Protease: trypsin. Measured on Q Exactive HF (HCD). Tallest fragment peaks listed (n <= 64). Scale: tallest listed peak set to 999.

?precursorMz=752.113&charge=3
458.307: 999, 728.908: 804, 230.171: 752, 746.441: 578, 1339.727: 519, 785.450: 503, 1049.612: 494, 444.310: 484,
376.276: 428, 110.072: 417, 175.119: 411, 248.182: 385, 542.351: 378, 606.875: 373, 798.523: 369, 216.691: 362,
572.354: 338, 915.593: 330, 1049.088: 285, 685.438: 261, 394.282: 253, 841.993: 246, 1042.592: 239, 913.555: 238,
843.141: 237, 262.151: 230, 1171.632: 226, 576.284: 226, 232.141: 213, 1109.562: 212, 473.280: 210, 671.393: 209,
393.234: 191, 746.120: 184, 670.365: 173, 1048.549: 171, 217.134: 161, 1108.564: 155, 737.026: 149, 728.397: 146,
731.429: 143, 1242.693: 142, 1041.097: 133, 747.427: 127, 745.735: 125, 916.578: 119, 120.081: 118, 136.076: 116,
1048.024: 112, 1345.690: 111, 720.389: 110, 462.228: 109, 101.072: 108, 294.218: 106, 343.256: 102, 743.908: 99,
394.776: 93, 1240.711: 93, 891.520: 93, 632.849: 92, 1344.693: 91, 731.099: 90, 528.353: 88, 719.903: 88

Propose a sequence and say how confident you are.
{"[+229.1629]-K[+229.1629]LSQPAEEDLIVGLQR": "99%"}

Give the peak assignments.
immonium Q = 101.07; y(1) = 175.12; tag ion = 230.17; b(1)^2+ = 294.22; b(3)^2+ = 394.28; b(4)^2+ = 458.31; y(4) = 473.28; b(6)^2+ = 542.35; y(5) = 572.35; b(7)^2+ = 606.88; y(12)^2+ = 670.37; b(8)^2+ = 671.39; y(6) = 685.44; b(9)-18^2+ = 719.90; b(9)-17^2+ = 720.39; b(9)^2+ = 728.91; p-17^3+ = 746.44; b(10)^2+ = 785.45; y(7) = 798.52; b(11)^2+ = 841.99; b(12)^2+ = 891.52; y(8) = 913.56; y(9) = 1042.59; y(10) = 1171.63; y(12) = 1339.73

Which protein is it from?
Protein deacetylase HDAC6 (Hdac6, A0A1L5YJQ7), residues 57 to 72.

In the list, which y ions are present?
y1, y4, y5, y6, y7, y8, y9, y10 and y12.

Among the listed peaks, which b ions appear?
b1, b3, b4, b6, b7, b8, b9, b10, b11 and b12.